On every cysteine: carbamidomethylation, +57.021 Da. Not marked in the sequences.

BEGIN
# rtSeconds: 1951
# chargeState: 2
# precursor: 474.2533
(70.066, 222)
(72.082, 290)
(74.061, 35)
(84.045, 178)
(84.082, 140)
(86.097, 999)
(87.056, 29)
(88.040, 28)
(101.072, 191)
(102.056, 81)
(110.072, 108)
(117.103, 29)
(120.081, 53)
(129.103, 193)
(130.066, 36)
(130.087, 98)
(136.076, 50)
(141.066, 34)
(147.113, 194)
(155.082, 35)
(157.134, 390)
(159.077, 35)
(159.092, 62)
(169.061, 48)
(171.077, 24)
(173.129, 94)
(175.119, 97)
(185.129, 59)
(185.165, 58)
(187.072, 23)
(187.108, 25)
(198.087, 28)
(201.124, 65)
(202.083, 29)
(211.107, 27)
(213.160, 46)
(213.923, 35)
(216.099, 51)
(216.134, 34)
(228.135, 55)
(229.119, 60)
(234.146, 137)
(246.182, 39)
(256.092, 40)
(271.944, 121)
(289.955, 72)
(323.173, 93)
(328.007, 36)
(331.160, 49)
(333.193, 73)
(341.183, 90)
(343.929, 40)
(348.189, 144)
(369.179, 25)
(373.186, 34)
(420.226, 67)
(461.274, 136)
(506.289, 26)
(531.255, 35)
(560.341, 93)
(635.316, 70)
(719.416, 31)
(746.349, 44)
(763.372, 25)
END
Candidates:
1. ALQSQSWK, probability 99%
Modified residues: none | Formula: C42H66N12O13 | Calculated monoisotopic mass: 946.4872 Da | Mass error: +5.1 ppm | Intensity explained: 48% | Bonds covered: 5 of 7 | Taxon: Homo sapiens | Measured neutral mass: 946.492 Da | Residues the ladder does not order: A1-L2, S4-Q5
Fragment ions: 84.045 = immonium Q-NH3; 84.082 = immonium K-NH3; 86.097 = immonium L/I; 101.072 = immonium Q; 129.103 = y1-H2O+; 130.087 = y1-NH3+; 147.113 = y1+; 157.134 = a2+; 159.092 = immonium W; 185.129 = b2+; 333.193 = y2+; 373.186 = y6-H2O++; 420.226 = y3+; 531.255 = y4-NH3+; 635.316 = y5+; 746.349 = y6-NH3+; 763.372 = y6+

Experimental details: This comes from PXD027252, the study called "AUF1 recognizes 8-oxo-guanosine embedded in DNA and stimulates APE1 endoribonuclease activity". Sample organism: Homo sapiens. Peptides were generated by digestion with trypsin. MS2 spectra: HCD, acquired on Q Exactive.